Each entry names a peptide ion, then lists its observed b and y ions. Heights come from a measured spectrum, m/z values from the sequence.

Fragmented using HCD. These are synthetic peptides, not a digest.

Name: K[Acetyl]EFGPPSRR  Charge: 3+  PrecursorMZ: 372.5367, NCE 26
175.119/5 "y1"
300.155/7 "b2"
306.682/10 "y5^2"
335.193/22 "y6^2"
408.727/100 "y7^2"
447.224/1 "b3"
473.249/66 "y8^2"
504.245/1 "b4"
669.379/1 "y6"

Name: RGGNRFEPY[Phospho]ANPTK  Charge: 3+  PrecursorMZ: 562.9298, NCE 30
147.113/15 "y1"
214.130/2 "b2"
248.160/3 "y2"
271.151/7 "b3"
344.686/7 "b6^2"
345.213/18 "y3"
409.207/80 "b7^2"
435.691/3 "y7^2"
457.733/4 "b8^2"
579.248/15 "b9^2"
614.767/15 "b10^2"
671.788/100 "b11^2"
688.364/2 "b6"
720.314/3 "b12^2"
765.840/2 "y13^2"
770.838/5 "b13^2"
817.406/8 "b7"
870.376/26 "y7"

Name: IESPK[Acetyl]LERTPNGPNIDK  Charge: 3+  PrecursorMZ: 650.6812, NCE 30
147.113/6 "y1"
243.134/44 "b2"
262.140/9 "y2"
330.166/9 "b3"
375.224/2 "y3"
427.722/1 "y8^2"
556.296/2 "y10^2"
586.320/2 "y5"
597.324/1 "b5"
620.818/7 "y11^2"
643.341/4 "y6"
677.360/14 "y12^2"
762.412/11 "y13^2"
810.939/59 "y14^2"
854.455/100 "y15^2"
918.976/27 "y16^2"
955.484/2 "y9"
1111.585/2 "y10"
1240.628/2 "y11"

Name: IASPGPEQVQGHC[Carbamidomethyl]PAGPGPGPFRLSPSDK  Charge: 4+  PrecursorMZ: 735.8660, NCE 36
147.113/29 "y1"
185.128/100 "b2"
262.140/22 "y2"
272.160/22 "b3"
349.172/7 "y3"
426.235/4 "b5"
446.225/44 "y4"
523.785/5 "y9^2"
527.279/9 "y16^3"
533.257/16 "y5"
600.822/28 "y11^2"
629.333/16 "y12^2"
646.341/5 "y6"
677.859/41 "y13^2"
706.370/57 "y14^2"
741.889/18 "y15^2"
763.711/4 "y22^3"
790.415/85 "y16^2"
802.442/5 "y7"
839.076/6 "y24^3"
842.399/4 "b17^2"
858.084/9 "y25^3"
870.430/22 "y17^2"
890.435/7 "y26^3"
938.960/6 "y18^2"
967.471/15 "y19^2"
1031.500/7 "y20^2"
1046.563/17 "y9"
1064.537/8 "b11"
1081.034/7 "y21^2"
1103.584/9 "y10"
1145.063/3 "y22^2"
1200.637/30 "y11"
1209.585/9 "y23^2"
1257.659/16 "y12"
1286.622/5 "y25^2"
1354.711/20 "y13"
1411.733/17 "y14"
1482.770/5 "y15"
1579.823/27 "y16"

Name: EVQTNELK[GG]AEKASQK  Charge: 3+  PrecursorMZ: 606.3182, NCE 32
138.089/2 "y2^2"
147.113/12 "y1"
229.118/12 "b2"
275.171/4 "y2"
281.171/1 "y5^2"
357.177/7 "b3"
362.203/11 "y3"
381.211/6 "y7^2"
433.241/13 "y4"
458.225/3 "b4"
502.280/20 "y8^2"
558.822/27 "y9^2"
561.336/11 "y5"
623.344/19 "y10^2"
680.365/49 "y11^2"
690.378/13 "y6"
730.889/100 "y12^2"
761.415/33 "y7"
794.918/35 "y13^2"
835.921/3 "b14^2"
844.452/3 "y14^2"
1003.553/16 "y8"
1116.637/6 "y9"
1245.680/3 "y10"

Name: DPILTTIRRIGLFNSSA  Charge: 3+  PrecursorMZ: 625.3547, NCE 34
177.087/24 "y2"
213.087/26 "b2"
264.119/3 "y3"
326.171/18 "b3"
439.255/5 "b4"
667.881/5 "y12^2"
675.417/3 "b12^2"
718.404/46 "y13^2"
748.951/19 "b13^2"
774.946/100 "y14^2"
805.972/26 "b14^2"
831.489/61 "y15^2"
849.489/18 "b15^2"
880.015/4 "y16^2"
893.005/6 "b16^2"

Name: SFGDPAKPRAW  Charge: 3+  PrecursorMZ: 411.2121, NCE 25
205.097/14 "y1"
235.108/8 "b2"
265.148/2 "y4^2"
364.714/2 "y6^2"
407.156/2 "b4"
413.240/72 "y7^2"
470.754/5 "y8^2"
499.264/100 "y9^2"
514.270/5 "b10^2"
529.288/25 "y4"
572.799/34 "y10^2"
657.383/9 "y5"
728.420/4 "y6"
825.473/5 "y7"

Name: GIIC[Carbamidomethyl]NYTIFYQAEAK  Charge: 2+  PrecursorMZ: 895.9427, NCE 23
147.113/7 "y1"
171.113/11 "b2"
218.150/18 "y2"
284.197/24 "b3"
347.193/12 "y3"
418.230/24 "y4"
444.228/12 "b4"
546.288/26 "y5"
558.270/9 "b5"
709.352/43 "y6"
721.334/24 "b6"
754.348/55 "y12^2"
810.890/59 "y13^2"
822.381/11 "b7"
856.420/100 "y7"
867.432/1 "y14^2"
935.466/16 "b8"
969.504/43 "y8"
1070.552/89 "y9"
1082.534/8 "b9"
1233.615/36 "y10"
1245.597/4 "b10"
1347.658/38 "y11"
1373.656/4 "b11"
1444.693/3 "b12"
1507.689/30 "y12"
1573.736/3 "b13"
1620.773/3 "y13"